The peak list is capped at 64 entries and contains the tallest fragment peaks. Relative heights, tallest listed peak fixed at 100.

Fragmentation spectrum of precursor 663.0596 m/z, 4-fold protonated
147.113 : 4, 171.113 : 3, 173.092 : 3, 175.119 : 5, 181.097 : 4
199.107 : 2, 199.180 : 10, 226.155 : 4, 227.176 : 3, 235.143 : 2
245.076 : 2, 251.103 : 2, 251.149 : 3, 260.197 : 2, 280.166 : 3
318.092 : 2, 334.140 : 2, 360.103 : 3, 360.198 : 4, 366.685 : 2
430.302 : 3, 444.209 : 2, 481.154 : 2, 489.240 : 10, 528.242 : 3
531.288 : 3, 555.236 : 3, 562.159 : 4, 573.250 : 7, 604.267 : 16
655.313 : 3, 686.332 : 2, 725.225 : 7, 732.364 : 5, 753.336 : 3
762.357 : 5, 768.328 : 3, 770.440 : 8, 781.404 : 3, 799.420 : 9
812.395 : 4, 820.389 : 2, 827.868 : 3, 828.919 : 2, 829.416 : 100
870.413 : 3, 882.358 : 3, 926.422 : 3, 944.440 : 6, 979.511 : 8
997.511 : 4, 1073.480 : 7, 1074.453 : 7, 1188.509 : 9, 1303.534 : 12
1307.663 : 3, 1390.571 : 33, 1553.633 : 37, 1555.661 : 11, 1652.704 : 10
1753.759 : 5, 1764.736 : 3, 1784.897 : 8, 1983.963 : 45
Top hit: LLKEGEEPTVYSDDEDPKDENAR (99%)
Modified residues: none | Formula: C111H173N29O46 | Calculated monoisotopic mass: 2648.2089 Da | Precursor mass error: +0.1 ppm | Share of listed intensity explained: 68% | Protein: Membrane-associated progesterone receptor component 1 (Pgrmc1, A0A3L7H5N7) | Taxon: Cricetulus griseus | Neutral mass: 2648.209 Da
Fragment assignments: y7 at 829.416, y13 at 1553.633, y12 at 1390.571, y5 at 604.267, y11 at 1303.534, y4 at 489.240, y14 at 1652.704, a2 at 199.180, b7 at 799.420, y10 at 1188.509, b9-H2O at 979.511, y9 at 1073.480, y19-H2O++ at 1074.453, y8 at 944.440, y1 at 175.119, y6 at 732.364, y15 at 1753.759, b9 at 997.511, y7-NH3 at 812.395, internal PT-H2O at 181.097, internal PK at 226.155, y3 at 360.198, internal DDE at 360.103, b7-H2O at 781.404, y9-H2O++ at 528.242, internal PT-CO at 171.113, b2 at 227.176, internal KEGE at 444.209, internal PT at 199.107, internal DE at 245.076, y6++ at 366.685, internal YSDD at 481.154, internal SDD at 318.092, internal YS at 251.103

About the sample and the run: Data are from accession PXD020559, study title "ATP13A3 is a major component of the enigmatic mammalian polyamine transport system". The analysed material came from Cricetulus griseus. Sample details: strain: CHO cells; material: cells; extract: membrane fraction. Cleaved with trypsin. Tandem mass spectra were obtained on Q Exactive HF. The software merged each recognised isotope cluster into one peak at charge 1.